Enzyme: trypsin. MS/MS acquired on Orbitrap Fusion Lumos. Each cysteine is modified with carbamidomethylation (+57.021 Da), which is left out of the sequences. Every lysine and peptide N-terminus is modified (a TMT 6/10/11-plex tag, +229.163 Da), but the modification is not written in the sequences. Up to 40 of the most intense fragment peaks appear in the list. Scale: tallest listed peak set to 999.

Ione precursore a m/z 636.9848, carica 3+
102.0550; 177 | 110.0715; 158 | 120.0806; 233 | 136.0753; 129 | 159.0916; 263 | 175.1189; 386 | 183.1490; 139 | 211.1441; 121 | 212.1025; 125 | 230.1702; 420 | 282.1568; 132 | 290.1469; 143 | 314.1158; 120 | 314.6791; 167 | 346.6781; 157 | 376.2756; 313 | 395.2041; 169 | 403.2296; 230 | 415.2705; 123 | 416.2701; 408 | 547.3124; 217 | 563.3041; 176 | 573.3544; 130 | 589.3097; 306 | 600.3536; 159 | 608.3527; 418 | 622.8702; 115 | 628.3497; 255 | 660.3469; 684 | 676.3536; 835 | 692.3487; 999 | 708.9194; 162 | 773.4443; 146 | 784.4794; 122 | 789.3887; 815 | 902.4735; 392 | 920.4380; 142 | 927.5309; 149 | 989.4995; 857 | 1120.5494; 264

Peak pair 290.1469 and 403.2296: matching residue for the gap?
Peak-to-peak difference 113.0827; matches leucine or isoleucine (L/I), residue mass 113.0841.

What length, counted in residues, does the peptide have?
It contains 14 residues.

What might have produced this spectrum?
SVM[Oxidation]EPMSLEAWLDR
Reliability: confident

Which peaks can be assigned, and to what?
102.06 is imm(E) | 159.09 is imm(W) | 175.12 is y1 | 230.17 is whole tag | 290.15 is y2 | 395.20 is y6^2 | 403.23 is y3 | 416.27 is b2 | 563.30 is b3 | 589.31 is y4 | 628.35 is b4-CH4SO | 660.35 is y5 | 692.35 is b4 | 902.47 is y7 | 920.44 is b6 | 989.50 is y8 | 1120.55 is b8

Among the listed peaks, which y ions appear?
y1, y2, y3, y4, y5, y6, y7 and y8.

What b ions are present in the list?
b2, b3, b4, b6 and b8.